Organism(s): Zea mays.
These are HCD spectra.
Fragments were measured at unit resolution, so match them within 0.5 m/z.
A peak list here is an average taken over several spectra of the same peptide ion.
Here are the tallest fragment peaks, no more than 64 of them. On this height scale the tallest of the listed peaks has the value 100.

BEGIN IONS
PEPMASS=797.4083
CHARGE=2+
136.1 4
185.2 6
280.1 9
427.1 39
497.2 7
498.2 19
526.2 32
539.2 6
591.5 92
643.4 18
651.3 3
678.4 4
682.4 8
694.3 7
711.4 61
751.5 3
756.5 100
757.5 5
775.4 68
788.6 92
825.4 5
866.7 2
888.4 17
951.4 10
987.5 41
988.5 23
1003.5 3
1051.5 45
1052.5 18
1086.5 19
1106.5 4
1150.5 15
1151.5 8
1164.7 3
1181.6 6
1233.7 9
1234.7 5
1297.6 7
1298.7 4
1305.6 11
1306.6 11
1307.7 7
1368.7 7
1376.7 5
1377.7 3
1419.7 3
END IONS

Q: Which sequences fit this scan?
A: QPAFVYIPM(+15.99)GGELR
Certainty: very strong

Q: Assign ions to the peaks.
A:
ion	m/z
y7	775.4
y8 +I	888.4
y9 +Y	1051.5
y10 +V	1150.5
y11 +F	1297.6
y12 +A	1368.7
b12	1306.6
b13 +L	1419.7
b3-NH3	280.1
b4-NH3	427.1
b5-NH3 or y9++	526.2
parent-H2O++	788.6
imm. Y	136.1
y9 isotope	1052.5
y10 isotope	1151.5
y11 isotope	1298.7
b12 isotope	1307.7

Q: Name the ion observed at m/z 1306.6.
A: m/z 1306.6 is b12: the first 12 residues (QPAFVYIPMGGE), charge 1+.

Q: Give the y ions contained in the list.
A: y7, y8, y9, y10, y11 and y12.